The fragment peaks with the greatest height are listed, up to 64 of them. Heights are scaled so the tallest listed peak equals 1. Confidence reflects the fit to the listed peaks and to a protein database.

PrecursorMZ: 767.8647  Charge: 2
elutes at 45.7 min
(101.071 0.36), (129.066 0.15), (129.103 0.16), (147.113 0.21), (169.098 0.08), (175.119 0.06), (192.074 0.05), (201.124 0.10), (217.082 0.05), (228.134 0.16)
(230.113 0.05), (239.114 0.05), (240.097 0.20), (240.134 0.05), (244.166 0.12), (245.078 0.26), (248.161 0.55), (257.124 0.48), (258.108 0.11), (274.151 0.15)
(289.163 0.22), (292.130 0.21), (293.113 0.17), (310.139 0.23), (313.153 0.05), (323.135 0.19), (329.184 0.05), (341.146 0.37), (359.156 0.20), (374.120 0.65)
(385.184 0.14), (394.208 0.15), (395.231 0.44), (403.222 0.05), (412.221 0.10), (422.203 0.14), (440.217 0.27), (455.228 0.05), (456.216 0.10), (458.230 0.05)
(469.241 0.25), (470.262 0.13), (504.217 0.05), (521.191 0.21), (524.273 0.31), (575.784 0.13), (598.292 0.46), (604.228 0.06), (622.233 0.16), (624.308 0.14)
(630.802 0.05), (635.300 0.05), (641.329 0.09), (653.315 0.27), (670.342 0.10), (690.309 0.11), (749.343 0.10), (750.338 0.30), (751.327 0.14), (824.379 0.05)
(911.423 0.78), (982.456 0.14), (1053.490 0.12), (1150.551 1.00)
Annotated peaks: {"y1 +R": 175.119, "y3 +GG": 289.163, "y6 +PPD": 598.292, "y9 +PSE": 911.423, "y9^2+": 456.216, "y10 +A": 982.456, "y11 +A": 1053.490, "y12 +P": 1150.551, "y12^2+": 575.784, "b2 +GA": 129.066, "b3 +Q": 257.124, "b4 +Q": 385.184, "b7 +PAA": 624.308, "y13-H2O^2+": 630.802, "b3-H2O": 239.114, "b3-NH3": 240.097, "a2": 101.071, "internal PAA": 240.134, "internal PPD": 310.139}
Proposed peptides:
- GAQQPAAPSEPPDGGR (prob. 0.99)
Molecular formula: C63H99N21O24 | Calculated mass: 1533.7172 Da | Mass error: -1.5 ppm | Explained intensity: 39% | Bond coverage: 9 of 15 | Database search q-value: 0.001 | Observed mass: 1533.715 Da | Residues the ladder does not order: G1-A2, P8-E10, P11-D13

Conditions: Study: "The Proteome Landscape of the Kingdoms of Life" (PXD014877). Sample conditions: organism: Gallus gallus; fraction: high-pH fraction 7. The proteins were cleaved with trypsin. The peptide ions were fragmented by HCD; the mass spectrometer was Q Exactive.